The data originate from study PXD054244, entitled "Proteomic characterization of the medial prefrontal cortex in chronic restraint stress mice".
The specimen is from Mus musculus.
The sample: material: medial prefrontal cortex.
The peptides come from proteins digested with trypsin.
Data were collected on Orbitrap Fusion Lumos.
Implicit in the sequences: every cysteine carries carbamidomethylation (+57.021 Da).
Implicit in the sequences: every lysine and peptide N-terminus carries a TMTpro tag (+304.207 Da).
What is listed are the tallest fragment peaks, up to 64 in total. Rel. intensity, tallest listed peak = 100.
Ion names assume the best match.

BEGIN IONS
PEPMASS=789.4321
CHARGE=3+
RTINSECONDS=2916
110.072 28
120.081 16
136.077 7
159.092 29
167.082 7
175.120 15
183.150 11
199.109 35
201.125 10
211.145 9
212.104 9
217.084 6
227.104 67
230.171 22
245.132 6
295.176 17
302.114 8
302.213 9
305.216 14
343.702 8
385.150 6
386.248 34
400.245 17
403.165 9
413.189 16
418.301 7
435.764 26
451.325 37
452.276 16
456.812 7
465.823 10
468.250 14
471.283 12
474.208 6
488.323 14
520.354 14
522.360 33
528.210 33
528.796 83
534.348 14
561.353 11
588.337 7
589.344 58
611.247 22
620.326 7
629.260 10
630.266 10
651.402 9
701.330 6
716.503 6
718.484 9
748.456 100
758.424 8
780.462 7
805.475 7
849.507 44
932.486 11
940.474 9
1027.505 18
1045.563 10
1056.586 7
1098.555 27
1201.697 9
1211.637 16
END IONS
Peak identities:
mz,ion
175.120,y1 +R
488.323,y4 +LTV
940.474,y8
1027.505,y9 +S
1098.555,y10 +A
1211.637,y11 +L
589.344,b2 +FH
295.176,b2 2+
343.702,b3 2+ +P
400.245,b4 2+ +L
435.764,b5 2+ +A
471.283,b6 2+ +A
1056.586,b7 +D
528.796,b7 2+
561.353,a2
468.250,PLAAD internal
110.072,Imm-H
120.081,Imm-F
136.077,Imm-Y
305.216,tag ion
Matches:
#1 FHPLAADVLASSSYDLTVR, high, 99%
Elemental formula: C101[13C]7H169N25[15N]2O32 | Calculated mass: 2365.2603 Da | Precursor error: +6.0 ppm | Intensity explained: 36% | Bond coverage: 12 of 18 | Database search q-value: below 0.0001 | From protein: Coronin-7 (Coro7, Q9D2V7) | Species: Mus musculus | Observed mass: 2365.274 Da